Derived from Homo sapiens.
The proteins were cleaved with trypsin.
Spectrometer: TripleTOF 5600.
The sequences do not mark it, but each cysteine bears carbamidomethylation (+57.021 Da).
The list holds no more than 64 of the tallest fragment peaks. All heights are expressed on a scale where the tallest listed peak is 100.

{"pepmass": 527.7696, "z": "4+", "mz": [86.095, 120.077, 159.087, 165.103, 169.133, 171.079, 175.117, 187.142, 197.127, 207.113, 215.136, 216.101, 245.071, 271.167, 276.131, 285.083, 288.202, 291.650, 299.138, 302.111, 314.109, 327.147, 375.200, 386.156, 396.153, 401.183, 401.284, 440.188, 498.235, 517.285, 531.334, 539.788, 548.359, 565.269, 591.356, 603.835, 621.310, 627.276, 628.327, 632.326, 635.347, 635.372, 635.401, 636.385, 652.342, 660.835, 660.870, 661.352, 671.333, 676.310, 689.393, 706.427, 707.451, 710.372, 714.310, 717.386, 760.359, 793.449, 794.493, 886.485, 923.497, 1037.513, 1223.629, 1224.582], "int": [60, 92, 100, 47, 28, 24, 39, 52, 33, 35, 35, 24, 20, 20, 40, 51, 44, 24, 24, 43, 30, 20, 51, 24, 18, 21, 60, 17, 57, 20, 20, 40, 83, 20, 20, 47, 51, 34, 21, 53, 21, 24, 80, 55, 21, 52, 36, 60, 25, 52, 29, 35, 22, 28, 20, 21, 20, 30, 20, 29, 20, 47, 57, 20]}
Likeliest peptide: TISQTSAPVWDESASFLIR
Reliability: 0.99
Also possible: nothing close
Modifications: none
Calculated monoisotopic mass: 2107.0586 Da
Error: -4.4 ppm
Matched intensity: 37%
Cleavages seen: 11 of 18
From protein: Extended synaptotagmin-1 (ESYT1, Q9BSJ8)
Protein positions: 836-854
Protein's organism: Homo sapiens
Order not shown by the fragments: T1-I2, S3-A7, P8-V9, D11-E12
Fragment annotation:
ion	m/z
imm. F	120.077
y4	548.359
imm. L/I	86.095
y3	401.284
int. PVWD	498.235
y10	1223.629
a2	187.142
y9	1037.513
y2	288.202
y1	175.117
b2	215.136
y6	706.427
int. PVWDE	627.276
b2-H2O	197.127
y7	793.449
y6-NH3	689.393
y12^2+	710.372
b7-H2O	671.333
y5	635.372
y4-NH3	531.334